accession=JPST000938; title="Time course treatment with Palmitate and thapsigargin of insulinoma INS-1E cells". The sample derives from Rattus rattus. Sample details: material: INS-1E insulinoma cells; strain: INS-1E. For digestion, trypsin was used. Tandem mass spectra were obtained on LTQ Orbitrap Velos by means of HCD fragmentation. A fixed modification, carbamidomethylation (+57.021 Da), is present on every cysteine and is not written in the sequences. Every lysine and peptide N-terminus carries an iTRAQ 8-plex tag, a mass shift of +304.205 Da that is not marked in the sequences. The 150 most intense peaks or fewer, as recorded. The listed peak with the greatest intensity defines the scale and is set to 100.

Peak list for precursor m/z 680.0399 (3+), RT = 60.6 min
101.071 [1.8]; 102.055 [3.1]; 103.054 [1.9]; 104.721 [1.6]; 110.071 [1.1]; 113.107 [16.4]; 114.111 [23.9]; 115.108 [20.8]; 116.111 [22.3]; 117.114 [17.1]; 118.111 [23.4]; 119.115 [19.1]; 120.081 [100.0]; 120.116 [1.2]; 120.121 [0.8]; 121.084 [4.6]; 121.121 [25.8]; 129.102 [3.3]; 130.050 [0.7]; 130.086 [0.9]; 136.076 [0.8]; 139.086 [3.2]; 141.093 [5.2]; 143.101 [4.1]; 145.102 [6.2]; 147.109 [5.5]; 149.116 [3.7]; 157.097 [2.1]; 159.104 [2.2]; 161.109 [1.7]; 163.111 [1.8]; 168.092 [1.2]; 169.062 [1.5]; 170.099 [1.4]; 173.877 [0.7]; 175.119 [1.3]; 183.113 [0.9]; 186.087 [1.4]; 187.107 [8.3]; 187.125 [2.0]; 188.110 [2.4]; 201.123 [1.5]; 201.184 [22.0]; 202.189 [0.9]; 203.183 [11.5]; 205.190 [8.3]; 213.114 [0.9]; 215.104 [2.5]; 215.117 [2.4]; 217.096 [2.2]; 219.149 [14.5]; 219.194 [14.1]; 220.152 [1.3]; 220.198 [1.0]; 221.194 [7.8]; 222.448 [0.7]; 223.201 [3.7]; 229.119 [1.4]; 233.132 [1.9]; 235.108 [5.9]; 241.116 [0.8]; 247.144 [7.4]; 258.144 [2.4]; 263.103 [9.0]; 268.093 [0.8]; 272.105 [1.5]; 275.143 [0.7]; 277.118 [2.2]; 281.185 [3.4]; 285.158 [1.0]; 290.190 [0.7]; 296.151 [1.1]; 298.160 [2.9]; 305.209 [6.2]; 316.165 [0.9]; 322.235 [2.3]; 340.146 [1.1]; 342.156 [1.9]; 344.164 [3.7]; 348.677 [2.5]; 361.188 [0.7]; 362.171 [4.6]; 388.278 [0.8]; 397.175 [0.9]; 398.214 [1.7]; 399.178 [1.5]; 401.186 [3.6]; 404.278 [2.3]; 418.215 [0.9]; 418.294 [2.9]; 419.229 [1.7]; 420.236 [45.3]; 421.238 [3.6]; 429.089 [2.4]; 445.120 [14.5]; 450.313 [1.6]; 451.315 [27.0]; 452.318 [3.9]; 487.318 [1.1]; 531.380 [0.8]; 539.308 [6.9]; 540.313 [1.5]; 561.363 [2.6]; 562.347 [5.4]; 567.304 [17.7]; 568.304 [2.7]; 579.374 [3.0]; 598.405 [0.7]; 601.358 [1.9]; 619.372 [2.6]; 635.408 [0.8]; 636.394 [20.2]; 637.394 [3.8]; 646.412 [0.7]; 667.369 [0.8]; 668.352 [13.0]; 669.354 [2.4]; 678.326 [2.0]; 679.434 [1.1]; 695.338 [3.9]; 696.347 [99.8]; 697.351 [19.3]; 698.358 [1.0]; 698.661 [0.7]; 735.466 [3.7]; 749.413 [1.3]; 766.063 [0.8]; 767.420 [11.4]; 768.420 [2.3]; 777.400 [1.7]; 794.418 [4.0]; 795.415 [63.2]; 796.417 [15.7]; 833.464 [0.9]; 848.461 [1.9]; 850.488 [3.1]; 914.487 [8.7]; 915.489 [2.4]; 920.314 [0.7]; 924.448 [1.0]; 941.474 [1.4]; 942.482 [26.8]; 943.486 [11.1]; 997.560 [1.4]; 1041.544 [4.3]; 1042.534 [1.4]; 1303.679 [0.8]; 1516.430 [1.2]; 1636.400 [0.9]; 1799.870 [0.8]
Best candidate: DFEVFVFDVGQK
Probability: 99%
Error: -2.6 ppm | Share of listed intensity explained: 68% | Bonds covered: 11 of 11 | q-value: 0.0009 | Precursor neutral mass: 2037.098 Da
Fragment assignments:
101.071: Imm-Q
102.055: Imm-E
113.107: tag reporter
114.111: tag reporter
115.108: tag reporter
116.111: tag reporter
117.114: tag reporter
118.111: tag reporter
119.115: tag reporter
120.116: tag reporter
120.121: tag reporter
121.121: tag reporter
129.102: int(VG-28)
157.097: int(VG)
186.087: int(GQ)
187.107: int(DV-28)
188.110: int(DV-28) 13C
201.123: int(EV-28)
215.104: int(DV)
219.149: int(VF-28)
220.152: int(VF-28) 13C
229.119: int(EV)
235.108: int(FD-28)
247.144: int(VF)
263.103: int(FD)
277.118: int(FE)
285.158: int(VGQ)
290.190: y2^2+
305.209: tag ion
362.171: int(VFD)
420.236: b1
421.238: b1 13C
451.315: y1
452.318: y1 13C
539.308: a2
540.313: a2 13C
561.363: y2-18
562.347: y2-17
567.304: b2
568.304: b2 13C
579.374: y2
619.372: y3-17
636.394: y3
637.394: y3 13C
668.352: a3
669.354: a3 13C
696.347: b3
697.351: b3 13C
698.358: b3 13C2
735.466: y4
767.420: a4
768.420: a4 13C
777.400: b4-18
795.415: b4
796.417: b4 13C
833.464: y5-17
850.488: y5
914.487: a5
915.489: a5 13C
942.482: b5
943.486: b5 13C
997.560: y6
1041.544: b6
1042.534: b6 13C